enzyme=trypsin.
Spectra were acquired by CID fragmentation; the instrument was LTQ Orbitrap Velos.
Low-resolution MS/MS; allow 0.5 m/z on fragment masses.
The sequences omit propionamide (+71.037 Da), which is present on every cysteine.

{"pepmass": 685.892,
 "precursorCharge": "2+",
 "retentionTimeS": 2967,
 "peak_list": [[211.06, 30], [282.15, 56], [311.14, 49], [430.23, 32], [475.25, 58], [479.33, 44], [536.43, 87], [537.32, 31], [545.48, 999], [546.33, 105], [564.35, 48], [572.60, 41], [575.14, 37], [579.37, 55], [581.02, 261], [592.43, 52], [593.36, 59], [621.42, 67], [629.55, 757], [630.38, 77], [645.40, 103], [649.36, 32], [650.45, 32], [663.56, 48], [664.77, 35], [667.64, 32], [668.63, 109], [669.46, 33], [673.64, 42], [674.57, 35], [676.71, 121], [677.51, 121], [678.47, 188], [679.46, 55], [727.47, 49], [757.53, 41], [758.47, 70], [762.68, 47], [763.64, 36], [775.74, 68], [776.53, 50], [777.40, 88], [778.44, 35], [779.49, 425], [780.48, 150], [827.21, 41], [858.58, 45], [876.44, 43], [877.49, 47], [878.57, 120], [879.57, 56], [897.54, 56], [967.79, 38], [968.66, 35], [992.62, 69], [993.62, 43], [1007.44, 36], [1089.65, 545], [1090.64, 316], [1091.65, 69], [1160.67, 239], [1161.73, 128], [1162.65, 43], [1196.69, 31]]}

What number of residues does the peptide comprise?
A total of 13 residues.

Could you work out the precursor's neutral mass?
Applying (m/z − 1.00728) × 2 yields 1369.769 Da.

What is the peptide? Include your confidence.
IPAPNVTGGYLLR
Confidence: 99%

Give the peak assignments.
b2 = 211.06; b3 = 282.15; b5-H2O = 475.25; y10-H2O++ = 536.43; y10++ = 545.48; y4 = 564.35; y11++ = 581.02; b6 = 592.43; y5 = 621.42; y12++ = 629.55; precursor-H2O++ = 676.71; y6 = 678.47; y6 M+1 = 679.46; y7 = 779.49; y7 M+1 = 780.48; y8 = 878.57; y8 M+1 = 879.57; y9 = 992.62; y9 M+1 = 993.62; y10 = 1089.65; y10 M+1 = 1090.64; y11 = 1160.67; y11 M+1 = 1161.73; b12 = 1196.69

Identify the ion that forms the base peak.
The ion observed at m/z 545.48 is y10++. It represents the last 10 residues (PNVTGGYLLR), charge 2+.

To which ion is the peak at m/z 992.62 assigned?
You are looking at y9 at m/z 992.62, which corresponds to the last 9 residues (NVTGGYLLR), charge 1+.

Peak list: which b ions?
b2, b3, b6 and b12.